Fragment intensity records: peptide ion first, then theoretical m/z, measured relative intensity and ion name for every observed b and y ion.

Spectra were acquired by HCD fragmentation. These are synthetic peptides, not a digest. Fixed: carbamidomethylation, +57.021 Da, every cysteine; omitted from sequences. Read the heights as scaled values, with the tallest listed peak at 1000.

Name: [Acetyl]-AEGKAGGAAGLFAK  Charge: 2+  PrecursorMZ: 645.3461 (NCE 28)
147.113  170 <y1>
218.150  260 <y2>
243.098  120 <b2>
300.119  110 <b3>
365.218  240 <y3>
378.188  10 <b9++>
406.698  60 <b10++>
428.214  110 <b4>
463.241  60 <b11++>
478.302  30 <y4>
495.790  170 <y11++>
499.251  350 <b5>
524.301  500 <y12++>
535.324  100 <y5>
536.775  30 <b12++>
556.273  70 <b6>
572.293  10 <b13++>
588.822  240 <y13++>
606.361  100 <y6>
677.398  50 <y7>
684.331  20 <b8>
734.420  140 <y8>
755.368  10 <b9>
791.441  710 <y9>
812.390  130 <b10>
862.478  1000 <y10>
925.474  150 <b11>
990.573  60 <y11>
1047.595  80 <y12>
1072.542  60 <b12>
1143.579  40 <b13>

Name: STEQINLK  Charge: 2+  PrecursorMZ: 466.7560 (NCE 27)
147.113  120 <y1>
189.087  500 <b2>
260.197  120 <y2>
318.130  30 <b3>
372.716  50 <y6++>
374.240  310 <y3>
423.240  140 <y7++>
446.188  50 <b4>
487.324  300 <y4>
559.272  20 <b5>
615.382  460 <y5>
744.425  1000 <y6>
786.399  10 <b7>
845.473  50 <y7>

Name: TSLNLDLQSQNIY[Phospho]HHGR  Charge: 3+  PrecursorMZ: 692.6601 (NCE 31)
175.119  160 <y1>
189.087  360 <b2>
232.140  200 <y2>
302.171  40 <b3>
369.199  260 <y3>
416.214  150 <b4>
506.258  230 <y4>
529.298  30 <b5>
596.256  380 <y9++>
716.828  600 <y11++>
749.288  370 <y5>
774.341  1000 <y12++>
830.883  730 <y13++>
854.391  30 <b14++>
862.372  130 <y6>
887.905  940 <y14++>
944.447  380 <y15++>
976.415  240 <y7>
987.963  100 <y16++>
1191.505  310 <y9>

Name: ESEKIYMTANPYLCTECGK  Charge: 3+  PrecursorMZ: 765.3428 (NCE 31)
147.113  100 <y1>
204.134  130 <y2>
217.082  30 <b2>
346.124  30 <b3>
364.165  400 <y3>
377.647  40 <y6++>
474.219  90 <b4>
491.731  40 <b8++>
493.208  150 <y4>
515.720  30 <y8++>
527.250  30 <b9++>
564.247  730 <y9++>
584.271  40 <b10++>
587.304  190 <b5>
594.255  330 <y5>
621.268  50 <y10++>
632.798  20 <b11++>
750.367  180 <b6>
754.286  880 <y6>
867.370  1000 <y7>
881.407  140 <b7>
982.455  120 <b8>
1030.433  460 <y8>
1053.492  150 <b9>
1127.486  780 <y9>
1167.535  250 <b10>
1241.529  80 <y10>

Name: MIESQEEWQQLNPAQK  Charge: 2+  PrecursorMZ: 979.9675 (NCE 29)
147.113  50 <y1>
245.132  200 <b2>
275.171  125 <y2>
346.208  50 <y3>
374.174  150 <b3>
443.261  1000 <y4>
461.206  50 <b4>
557.304  425 <y5>
589.265  50 <b5>
670.388  200 <y6>
718.308  75 <b6>
798.447  175 <y7>
847.350  100 <b7>
926.505  200 <y8>
1033.430  50 <b8>
1112.585  275 <y9>
1161.488  50 <b9>
1241.627  175 <y10>
1289.547  50 <b10>
1370.670  150 <y11>
1498.729  50 <y12>
1585.760  125 <y13>
1714.803  50 <y14>

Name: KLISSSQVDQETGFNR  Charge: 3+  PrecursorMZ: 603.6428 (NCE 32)
175.119  80 <y1>
242.186  50 <b2>
289.162  120 <y2>
297.653  60 <y5++>
355.270  260 <b3>
372.716  30 <b7++>
422.250  20 <b8++>
426.204  20 <y7++>
436.230  140 <y3>
442.302  80 <b4>
479.764  30 <b9++>
493.252  630 <y4>
529.334  110 <b5>
543.793  10 <b10++>
594.299  1000 <y5>
608.314  30 <b11++>
616.366  120 <b6>
723.342  520 <y6>
744.425  600 <b7>
843.493  200 <b8>
851.401  300 <y7>
958.520  190 <b9>
966.428  350 <y8>
1065.496  60 <y9>
1086.579  50 <b10>
1215.622  20 <b11>

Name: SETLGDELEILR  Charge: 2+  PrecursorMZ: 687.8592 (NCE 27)
175.119  50 <y1>
217.082  260 <b2>
288.203  60 <y2>
318.130  290 <b3>
401.287  60 <y3>
431.214  30 <b4>
488.235  10 <b5>
529.298  30 <y9++>
530.330  90 <y4>
579.822  100 <y10++>
643.414  120 <y5>
732.305  10 <b7>
772.456  130 <y6>
887.483  160 <y7>
944.505  1000 <y8>
1057.589  250 <y9>
1158.636  210 <y10>

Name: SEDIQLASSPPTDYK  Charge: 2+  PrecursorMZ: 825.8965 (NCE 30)
147.113  70 <y1>
217.082  140 <b2>
310.176  100 <y2>
332.109  800 <b3>
425.203  20 <y3>
445.193  190 <b4>
573.251  150 <b5>
623.304  130 <y5>
686.336  150 <b6>
720.356  1000 <y6>
757.373  50 <b7>
807.388  320 <y7>
844.405  20 <b8>
894.420  570 <y8>
931.437  10 <b9>
965.457  750 <y9>
1078.542  460 <y10>
1206.600  230 <y11>
1434.711  20 <y13>